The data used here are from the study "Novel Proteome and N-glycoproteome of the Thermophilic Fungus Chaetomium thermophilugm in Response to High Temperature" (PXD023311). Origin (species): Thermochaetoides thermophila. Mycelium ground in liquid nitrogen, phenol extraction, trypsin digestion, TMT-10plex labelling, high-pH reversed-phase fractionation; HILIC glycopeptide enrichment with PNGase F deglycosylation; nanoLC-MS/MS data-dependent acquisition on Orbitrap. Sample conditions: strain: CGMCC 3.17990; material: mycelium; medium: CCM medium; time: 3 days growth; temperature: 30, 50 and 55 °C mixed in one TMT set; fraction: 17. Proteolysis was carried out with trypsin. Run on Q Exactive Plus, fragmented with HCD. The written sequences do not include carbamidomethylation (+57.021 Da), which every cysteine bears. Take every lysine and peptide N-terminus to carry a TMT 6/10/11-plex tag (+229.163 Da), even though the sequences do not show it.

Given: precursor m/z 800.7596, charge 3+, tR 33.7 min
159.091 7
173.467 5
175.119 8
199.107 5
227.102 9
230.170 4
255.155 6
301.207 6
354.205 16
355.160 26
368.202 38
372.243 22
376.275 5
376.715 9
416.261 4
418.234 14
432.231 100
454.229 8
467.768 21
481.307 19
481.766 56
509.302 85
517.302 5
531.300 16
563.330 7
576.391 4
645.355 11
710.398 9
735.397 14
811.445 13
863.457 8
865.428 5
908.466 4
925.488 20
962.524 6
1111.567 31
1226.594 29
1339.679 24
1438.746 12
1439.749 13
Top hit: AAHPEQVVLDWNTFFQLR, very high
Mods: only the fixed ones
Chemical formula: C109[13C]4H167N28[15N]O29
Precursor error: -0.8 ppm
Share of listed intensity explained: 88%
Bonds covered: 15 of 17
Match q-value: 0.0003
Protein match: Presequence translocated-associated motor subunit PAM17 (CTHT_0055970, G0SC53)
Measured neutral mass: 2399.257 Da
Order not shown by the fragments: P4-E5, Q16-L17
Marked peaks: 159.091 Imm-W; 175.119 y1; 199.107 int PE-28; 227.102 int PE; 230.170 cleaved tag; 255.155 b3(2+); 301.207 b1; 355.160 int PEQ; 368.202 b5(2+); 372.243 b2; 416.261 y3; 432.231 b6(2+); 454.229 int PEQV; 481.307 a3; 481.766 b7(2+); 509.302 b3; 531.300 b8(2+); 563.330 y4; 645.355 b10(2+); 710.398 y5; 735.397 b5; 811.445 y6; 863.457 b6; 908.466 y7-17; 925.488 y7; 962.524 b7; 1111.567 y8; 1226.594 y9; 1339.679 y10; 1438.746 y11; 1439.749 y11 13C